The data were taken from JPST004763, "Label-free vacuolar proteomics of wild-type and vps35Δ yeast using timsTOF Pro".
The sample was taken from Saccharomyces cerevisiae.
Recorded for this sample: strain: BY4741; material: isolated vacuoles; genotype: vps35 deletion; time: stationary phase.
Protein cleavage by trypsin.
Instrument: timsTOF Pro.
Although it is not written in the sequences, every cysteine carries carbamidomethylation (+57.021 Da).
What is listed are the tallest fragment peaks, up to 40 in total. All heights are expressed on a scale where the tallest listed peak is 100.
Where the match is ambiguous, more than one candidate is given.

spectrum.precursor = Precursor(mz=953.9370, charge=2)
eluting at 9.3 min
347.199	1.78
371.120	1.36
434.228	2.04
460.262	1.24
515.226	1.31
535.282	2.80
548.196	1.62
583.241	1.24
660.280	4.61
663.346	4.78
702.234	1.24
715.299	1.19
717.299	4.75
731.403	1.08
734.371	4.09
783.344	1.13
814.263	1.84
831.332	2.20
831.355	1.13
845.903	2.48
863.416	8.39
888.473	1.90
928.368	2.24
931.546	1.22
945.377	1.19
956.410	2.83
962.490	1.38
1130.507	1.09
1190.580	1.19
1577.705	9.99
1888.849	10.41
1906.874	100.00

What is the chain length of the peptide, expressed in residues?
Residue count: 18.

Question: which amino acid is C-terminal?
R (arginine).

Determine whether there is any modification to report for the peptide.
No modification to report.

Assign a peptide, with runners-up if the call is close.
SELSNEGNNVEAQTSTAR
Reliability: 99%
Alternative assignments: -

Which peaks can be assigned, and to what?
347.20: y3
434.23: y4
535.28: y5
660.28: b6
663.35: y6
717.30: b7
734.37: y7
831.36: b8
845.90: y16 2+
863.42: y8
928.37: b9-NH3
945.38: b9
962.49: y9
1190.58: y11
1577.71: y15
1906.87: p

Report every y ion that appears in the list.
y3, y4, y5, y6, y7, y8, y9, y11, y15 and y16.

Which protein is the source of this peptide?
Serine/threonine-protein kinase KIN4 (KIN4, Q01919), residues 770 to 787.